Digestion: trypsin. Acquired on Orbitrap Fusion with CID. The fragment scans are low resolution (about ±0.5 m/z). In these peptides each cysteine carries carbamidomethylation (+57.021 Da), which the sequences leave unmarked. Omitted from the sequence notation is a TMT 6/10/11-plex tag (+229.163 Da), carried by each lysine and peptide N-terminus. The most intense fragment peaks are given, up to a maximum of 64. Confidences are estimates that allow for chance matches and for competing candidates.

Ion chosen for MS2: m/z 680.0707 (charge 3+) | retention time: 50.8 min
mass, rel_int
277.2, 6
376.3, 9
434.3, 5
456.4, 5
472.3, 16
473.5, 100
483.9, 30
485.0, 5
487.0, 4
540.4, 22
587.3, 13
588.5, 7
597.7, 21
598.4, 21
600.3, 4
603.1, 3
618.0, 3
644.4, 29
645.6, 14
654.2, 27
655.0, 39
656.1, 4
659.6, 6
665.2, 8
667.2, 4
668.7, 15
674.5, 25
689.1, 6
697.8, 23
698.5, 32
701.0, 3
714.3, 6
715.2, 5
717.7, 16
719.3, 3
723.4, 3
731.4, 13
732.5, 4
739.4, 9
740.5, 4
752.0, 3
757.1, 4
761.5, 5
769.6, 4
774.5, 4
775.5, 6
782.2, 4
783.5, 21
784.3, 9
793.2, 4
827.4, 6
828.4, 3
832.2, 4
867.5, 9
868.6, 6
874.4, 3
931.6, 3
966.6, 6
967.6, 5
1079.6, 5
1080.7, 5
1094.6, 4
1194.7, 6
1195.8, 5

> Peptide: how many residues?
Residue count: 15.

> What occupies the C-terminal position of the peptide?
Lysine [K].

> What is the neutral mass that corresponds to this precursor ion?
The calculation (m/z − 1.00728) × 3 returns 2037.190 Da.

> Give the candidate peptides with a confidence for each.
#1 ELPGLQVLDLSGNPK	99%

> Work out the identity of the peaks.
376.3 y1
473.5 y2
587.3 y3
644.4 y4
731.4 y5
472.3 b2
739.4 b5
867.5 b6
966.6 b7
483.9 b7^2
1079.6 b8
540.4 b8^2
1194.7 b9
597.7 b9^2
654.2 b10^2
783.5 b13^2
645.6 b10-H2O^2
717.7 b12-H2O^2
697.8 b11^2 or y11-H2O^2
588.5 y3 13C
732.5 y5 13C
740.5 b5 13C
868.6 b6 13C
967.6 b7 13C
1195.8 b9 13C

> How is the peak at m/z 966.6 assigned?
For m/z 966.6, the assignment is b7: the first 7 residues (ELPGLQV), charge 1+.